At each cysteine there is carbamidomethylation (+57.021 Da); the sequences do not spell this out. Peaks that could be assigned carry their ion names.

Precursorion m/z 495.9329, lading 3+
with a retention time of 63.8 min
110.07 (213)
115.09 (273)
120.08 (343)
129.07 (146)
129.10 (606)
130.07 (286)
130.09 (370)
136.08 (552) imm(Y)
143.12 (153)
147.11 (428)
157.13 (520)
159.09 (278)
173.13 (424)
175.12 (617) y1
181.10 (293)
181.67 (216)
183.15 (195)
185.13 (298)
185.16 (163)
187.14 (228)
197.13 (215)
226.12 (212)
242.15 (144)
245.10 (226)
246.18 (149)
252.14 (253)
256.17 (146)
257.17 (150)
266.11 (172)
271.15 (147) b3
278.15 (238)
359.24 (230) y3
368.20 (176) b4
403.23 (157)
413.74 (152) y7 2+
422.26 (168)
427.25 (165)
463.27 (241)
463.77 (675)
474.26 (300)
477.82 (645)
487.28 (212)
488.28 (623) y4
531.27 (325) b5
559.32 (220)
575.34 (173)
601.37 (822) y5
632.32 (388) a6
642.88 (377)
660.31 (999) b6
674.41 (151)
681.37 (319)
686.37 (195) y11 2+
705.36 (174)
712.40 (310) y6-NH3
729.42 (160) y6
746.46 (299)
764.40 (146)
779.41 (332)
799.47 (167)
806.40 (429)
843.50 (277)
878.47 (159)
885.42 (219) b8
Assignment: GGRPYEPQIEALR
Estimated confidence: 99%
Modifications: none
Formula: C65H104N20O20
Error: +2.2 ppm
Matched intensity: 31%
From protein: RNA helicase (rhlE, O05855)
Position in protein: 134-146
Termini: one end was not made by the enzyme

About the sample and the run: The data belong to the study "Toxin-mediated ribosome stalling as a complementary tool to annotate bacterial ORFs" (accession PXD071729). The sample was prepared from Mycobacterium tuberculosis H37Rv. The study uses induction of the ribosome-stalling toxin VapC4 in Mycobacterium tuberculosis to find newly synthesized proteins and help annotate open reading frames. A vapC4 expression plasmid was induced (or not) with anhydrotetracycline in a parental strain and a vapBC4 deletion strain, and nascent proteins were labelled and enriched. The digestion used trypsin. The instrument was Orbitrap Eclipse.